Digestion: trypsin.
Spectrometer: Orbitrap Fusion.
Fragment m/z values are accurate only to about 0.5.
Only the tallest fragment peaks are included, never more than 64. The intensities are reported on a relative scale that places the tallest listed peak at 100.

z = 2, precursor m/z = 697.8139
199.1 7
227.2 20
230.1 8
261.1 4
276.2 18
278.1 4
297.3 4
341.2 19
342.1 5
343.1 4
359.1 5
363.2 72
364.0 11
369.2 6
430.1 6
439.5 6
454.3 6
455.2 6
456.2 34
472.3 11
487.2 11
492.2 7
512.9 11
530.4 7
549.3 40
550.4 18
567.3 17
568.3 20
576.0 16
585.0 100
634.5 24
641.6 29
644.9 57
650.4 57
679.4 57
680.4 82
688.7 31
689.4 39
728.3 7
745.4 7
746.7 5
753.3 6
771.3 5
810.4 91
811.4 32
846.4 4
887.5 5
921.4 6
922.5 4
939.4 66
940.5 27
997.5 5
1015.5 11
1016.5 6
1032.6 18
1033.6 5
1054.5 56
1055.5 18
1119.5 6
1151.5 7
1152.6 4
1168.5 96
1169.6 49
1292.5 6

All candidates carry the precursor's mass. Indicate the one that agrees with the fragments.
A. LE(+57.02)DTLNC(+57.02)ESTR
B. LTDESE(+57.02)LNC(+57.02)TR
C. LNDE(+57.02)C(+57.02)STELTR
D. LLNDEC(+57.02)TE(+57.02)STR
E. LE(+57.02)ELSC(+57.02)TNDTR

Answer: D, LLNDEC(+57.02)TE(+57.02)STR.

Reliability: fairly high
Matched peaks: 276.2 (y2), 363.2 (y3), 549.3 (y4), 650.4 (y5), 810.4 (y6), 939.4 (y7), 1054.5 (y8), 1168.5 (y9), 585.0 (y9++), 641.6 (y10++), 227.2 (b2), 341.2 (b3), 456.2 (b4), 745.4 (b6), 846.4 (b7), 1032.6 (b8), 1119.5 (b9), 921.4 (y7-H2O), 1151.5 (y9-NH3), 576.0 (y9-H2O++), 567.3 (b5-H2O), 568.3 (b5-NH3), 728.3 (b6-NH3), 1015.5 (b8-NH3), 199.1 (a2), 688.7 (p-H2O++), 550.4 (y4 13C), 811.4 (y6 13C), 922.5 (y7-H2O 13C), 940.5 (y7 13C), 1016.5 (b8-NH3 13C), 1033.6 (b8 13C), 1055.5 (y8 13C), 1152.6 (y9-NH3 13C), 1169.6 (y9 13C)